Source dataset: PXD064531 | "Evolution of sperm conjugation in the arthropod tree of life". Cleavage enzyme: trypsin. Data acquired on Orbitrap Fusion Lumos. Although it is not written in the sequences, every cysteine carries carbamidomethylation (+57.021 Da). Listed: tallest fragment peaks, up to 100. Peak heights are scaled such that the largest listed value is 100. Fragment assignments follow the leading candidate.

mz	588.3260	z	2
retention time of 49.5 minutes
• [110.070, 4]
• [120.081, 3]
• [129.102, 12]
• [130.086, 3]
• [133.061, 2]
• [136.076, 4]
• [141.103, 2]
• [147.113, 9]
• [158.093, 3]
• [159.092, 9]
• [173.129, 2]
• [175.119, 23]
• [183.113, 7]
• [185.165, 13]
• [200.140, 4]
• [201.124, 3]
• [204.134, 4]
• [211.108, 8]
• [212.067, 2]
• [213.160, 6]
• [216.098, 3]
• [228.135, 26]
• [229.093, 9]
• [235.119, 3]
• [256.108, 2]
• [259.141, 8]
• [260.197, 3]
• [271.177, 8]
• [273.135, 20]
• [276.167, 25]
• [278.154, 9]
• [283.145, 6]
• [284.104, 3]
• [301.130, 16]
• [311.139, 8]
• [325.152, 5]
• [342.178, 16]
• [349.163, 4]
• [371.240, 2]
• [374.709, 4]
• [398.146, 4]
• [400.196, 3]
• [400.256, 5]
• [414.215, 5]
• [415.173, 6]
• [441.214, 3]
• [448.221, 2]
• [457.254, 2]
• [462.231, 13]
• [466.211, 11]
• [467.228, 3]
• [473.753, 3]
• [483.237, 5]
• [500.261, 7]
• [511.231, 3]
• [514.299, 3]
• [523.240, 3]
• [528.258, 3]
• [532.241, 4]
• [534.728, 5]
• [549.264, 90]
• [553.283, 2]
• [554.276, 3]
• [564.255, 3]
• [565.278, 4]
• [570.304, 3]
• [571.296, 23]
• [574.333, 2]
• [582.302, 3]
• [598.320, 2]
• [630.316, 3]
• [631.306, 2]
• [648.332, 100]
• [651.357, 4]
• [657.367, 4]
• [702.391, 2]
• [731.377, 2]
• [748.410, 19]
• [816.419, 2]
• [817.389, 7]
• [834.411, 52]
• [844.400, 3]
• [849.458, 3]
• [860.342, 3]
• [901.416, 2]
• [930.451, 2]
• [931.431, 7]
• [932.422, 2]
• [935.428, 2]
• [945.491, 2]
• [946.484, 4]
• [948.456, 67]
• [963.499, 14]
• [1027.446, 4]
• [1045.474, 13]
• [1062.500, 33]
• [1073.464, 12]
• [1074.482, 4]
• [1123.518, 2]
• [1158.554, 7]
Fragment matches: 110.07 (imm H), 129.10 (y1-18), 130.09 (y1-17), 147.11 (y1), 185.17 (a2), 204.13 (y2), 213.16 (b2), 374.71 (y7^2), 400.26 (y4), 514.30 (y5), 651.36 (y6), 731.38 (y7-17), 748.41 (y7), 849.46 (y8), 945.49 (y9-18), 946.48 (y9-17), 963.50 (y9)
Putative peptide: IVNTPHNPVGK
Match confidence: 90%
Formula: C52H86N16O15
Calculated monoisotopic mass: 1174.6459 Da
Mass error: -7.1 ppm
Explained intensity: 12%
Bonds covered: 8 of 10
Termini: one end was not made by the enzyme